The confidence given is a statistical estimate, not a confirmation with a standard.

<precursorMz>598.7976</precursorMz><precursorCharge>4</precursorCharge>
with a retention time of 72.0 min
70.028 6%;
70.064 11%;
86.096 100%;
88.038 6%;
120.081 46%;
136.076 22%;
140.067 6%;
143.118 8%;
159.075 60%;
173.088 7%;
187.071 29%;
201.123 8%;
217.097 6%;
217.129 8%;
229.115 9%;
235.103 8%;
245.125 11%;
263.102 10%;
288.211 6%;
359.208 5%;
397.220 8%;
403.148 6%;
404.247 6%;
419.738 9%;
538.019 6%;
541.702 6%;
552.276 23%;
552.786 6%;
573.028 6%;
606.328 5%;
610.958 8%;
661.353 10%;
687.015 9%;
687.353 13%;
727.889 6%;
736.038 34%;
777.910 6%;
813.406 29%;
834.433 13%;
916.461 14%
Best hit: DAFDLYDVDKNGLISAEELHK, probability 0.60 or something unlisted, probability 0.40
Peak identities: y7 (813.406), y15^2+ (834.433), y18^3+ (687.015), y19^3+ (736.038), b2 (187.071), y12-NH3^2+ (661.353), a1 (88.038), a2 (159.075), int IS (201.123), int FD (263.102), immonium L/I (86.096), immonium F (120.081), immonium Y (136.076), y18^3+ iso1 (687.353)

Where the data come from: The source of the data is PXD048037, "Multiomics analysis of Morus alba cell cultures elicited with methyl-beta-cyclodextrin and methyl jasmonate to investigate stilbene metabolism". Source species: Morus alba. Recorded for this sample: material: suspension culture cells; extract: total protein, phenol extraction, tryptic digest. The protease here was trypsin. Spectra were acquired by CID fragmentation; the instrument was 6550 iFunnel Q-TOF LC/MS.